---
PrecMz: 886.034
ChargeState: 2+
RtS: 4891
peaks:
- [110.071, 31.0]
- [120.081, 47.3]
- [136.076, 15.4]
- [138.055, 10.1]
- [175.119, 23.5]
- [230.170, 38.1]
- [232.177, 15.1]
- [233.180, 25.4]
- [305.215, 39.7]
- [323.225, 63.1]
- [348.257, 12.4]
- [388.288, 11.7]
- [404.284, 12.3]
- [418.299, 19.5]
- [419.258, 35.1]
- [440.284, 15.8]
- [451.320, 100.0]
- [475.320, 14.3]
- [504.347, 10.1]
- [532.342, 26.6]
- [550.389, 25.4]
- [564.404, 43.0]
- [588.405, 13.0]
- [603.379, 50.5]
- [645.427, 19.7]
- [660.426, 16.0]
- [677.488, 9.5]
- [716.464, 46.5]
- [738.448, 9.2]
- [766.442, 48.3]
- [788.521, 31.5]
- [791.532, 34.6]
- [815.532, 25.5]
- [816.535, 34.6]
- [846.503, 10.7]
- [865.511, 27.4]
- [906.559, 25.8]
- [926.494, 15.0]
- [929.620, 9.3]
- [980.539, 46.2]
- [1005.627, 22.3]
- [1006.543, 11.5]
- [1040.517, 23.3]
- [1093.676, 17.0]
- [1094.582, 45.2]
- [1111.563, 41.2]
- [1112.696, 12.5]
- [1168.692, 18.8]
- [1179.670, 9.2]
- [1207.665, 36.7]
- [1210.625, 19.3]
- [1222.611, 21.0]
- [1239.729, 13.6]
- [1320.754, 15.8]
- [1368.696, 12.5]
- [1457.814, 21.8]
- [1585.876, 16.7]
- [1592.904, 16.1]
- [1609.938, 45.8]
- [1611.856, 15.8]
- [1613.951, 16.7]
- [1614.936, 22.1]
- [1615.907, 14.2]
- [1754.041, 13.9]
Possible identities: {"[TMTpro]-NLAYVDNILK[TMTpro]": "high"}
Modifications: a TMTpro tag on the N-terminus and a TMTpro tag on K10
Elemental formula: C69[13C]14H137N15[15N]4O22
Calculated monoisotopic mass: 1770.0537 Da
Matched intensity: 42%
Precursor neutral mass: 1770.053 Da
Order not fixed by the main ion series: none
Fragment assignments: 451.320 y1, 564.404 y2, 677.488 y3, 791.532 y4, 906.559 y5, 1005.627 y6, 1168.692 y7, 1239.729 y8, 419.258 b1, 532.342 b2, 603.379 b3, 766.442 b4, 865.511 b5, 980.539 b6, 1094.582 b7, 1207.665 b8, 1320.754 b9, 504.347 a2, 738.448 a4, 1179.670 a8, 136.076 Y immonium, 305.215 whole tag

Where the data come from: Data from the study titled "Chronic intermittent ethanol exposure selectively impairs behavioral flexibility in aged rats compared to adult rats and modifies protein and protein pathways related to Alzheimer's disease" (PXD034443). In terms of species, the sample is from Rattus norvegicus. Sample conditions: material: hippocampus; time: aged (70 weeks old at start); tmt mix: ethanol gavage and water gavage rats; fraction: 10. Enzyme used for proteolysis: trypsin. MS/MS acquired on Q Exactive HF.